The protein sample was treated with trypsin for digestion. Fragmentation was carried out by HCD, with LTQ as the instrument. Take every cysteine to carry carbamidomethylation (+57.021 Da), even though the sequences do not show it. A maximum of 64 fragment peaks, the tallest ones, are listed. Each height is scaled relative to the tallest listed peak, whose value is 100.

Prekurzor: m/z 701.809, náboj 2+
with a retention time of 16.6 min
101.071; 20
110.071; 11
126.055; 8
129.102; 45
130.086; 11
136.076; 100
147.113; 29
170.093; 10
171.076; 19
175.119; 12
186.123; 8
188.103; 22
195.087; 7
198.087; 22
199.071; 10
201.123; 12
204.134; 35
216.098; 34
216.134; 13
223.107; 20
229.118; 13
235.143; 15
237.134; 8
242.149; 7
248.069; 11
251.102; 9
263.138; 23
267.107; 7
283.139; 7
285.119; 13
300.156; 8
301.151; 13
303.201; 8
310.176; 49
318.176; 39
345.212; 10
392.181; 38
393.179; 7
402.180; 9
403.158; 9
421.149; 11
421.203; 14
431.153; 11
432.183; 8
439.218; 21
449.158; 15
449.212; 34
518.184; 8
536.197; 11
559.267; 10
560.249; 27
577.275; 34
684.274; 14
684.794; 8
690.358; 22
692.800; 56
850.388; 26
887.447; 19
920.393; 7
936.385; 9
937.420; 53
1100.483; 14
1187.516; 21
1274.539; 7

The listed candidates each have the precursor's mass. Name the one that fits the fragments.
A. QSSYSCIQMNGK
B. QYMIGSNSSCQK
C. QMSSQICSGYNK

A: QSSYSCIQMNGK.

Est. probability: 99%
Peak identities: [(147.113, "y1"), (204.134, "y2"), (318.176, "y3"), (449.212, "y4"), (577.275, "y5"), (690.358, "y6"), (850.388, "y7"), (937.420, "y8"), (1100.483, "y9"), (1187.516, "y10"), (1274.539, "y11"), (216.098, "b2"), (129.102, "y1-H2O"), (130.086, "y1-NH3"), (186.123, "y2-H2O"), (301.151, "y3-NH3"), (560.249, "y5-NH3"), (920.393, "y8-NH3"), (198.087, "b2-H2O"), (199.071, "b2-NH3"), (285.119, "b3-H2O"), (536.197, "b5-NH3"), (936.385, "b8-H2O"), (101.071, "a1"), (188.103, "a2"), (692.800, "precursor-H2O^2"), (223.107, "internal-SY-CO"), (242.149, "internal-IQ"), (248.069, "internal-SC"), (251.102, "internal-SY"), (402.180, "internal-CIQ"), (136.076, "immonium Y")]